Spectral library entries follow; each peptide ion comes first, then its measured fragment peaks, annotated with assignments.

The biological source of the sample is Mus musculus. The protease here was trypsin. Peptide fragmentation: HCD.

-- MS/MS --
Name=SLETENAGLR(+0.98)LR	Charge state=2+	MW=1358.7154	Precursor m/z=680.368
n, mass/charge, Relative intensity, label
1, 101.071, 120, 
2, 102.055, 183, E immonium
3, 110.072, 213, 
4, 115.087, 86, 
5, 116.983, 87, 
6, 120.081, 180, 
7, 129.066, 70, 
8, 129.102, 177, 
9, 133.043, 88, 
10, 135.122, 198, 
11, 136.076, 134, 
12, 141.102, 87, 
13, 143.118, 235, 
14, 157.133, 65, 
15, 169.097, 107, 
16, 171.113, 377, 
17, 173.128, 999, a2
18, 175.119, 285, y1
19, 201.087, 104, 
20, 201.123, 547, b2
21, 203.102, 68, 
22, 213.087, 170, 
23, 218.059, 65, 
24, 226.118, 84, 
25, 231.097, 105, 
26, 240.098, 172, 
27, 240.134, 58, 
28, 243.134, 62, 
29, 258.108, 127, 
30, 279.134, 270, 
31, 288.202, 133, y2
32, 289.096, 81, 
33, 300.155, 81, 
34, 303.148, 85, 
35, 330.165, 107, b3
36, 331.143, 371, 
37, 350.171, 86, 
38, 369.140, 85, 
39, 391.193, 64, 
40, 402.180, 86, 
41, 445.288, 115, y3
42, 462.230, 317, 
43, 521.761, 58, 
44, 572.387, 103, 
45, 577.257, 325, 
46, 615.393, 361, y5
47, 686.430, 158, y6
48, 690.341, 326, 
49, 757.468, 118, 
50, 783.445, 67, y7-NH3
51, 800.473, 255, y7
52, 803.425, 317, 
53, 886.512, 80, 
54, 929.516, 126, y8
55, 931.499, 95, 
56, 932.467, 247, 
57, 987.558, 140, 
58, 1013.537, 73, y9-NH3
59, 1030.563, 162, y9
60, 1043.502, 76, 
61, 1060.525, 110, 
62, 1116.600, 90, 
63, 1159.601, 61, y10
64, 1189.565, 83, 
ID confidence: 0.90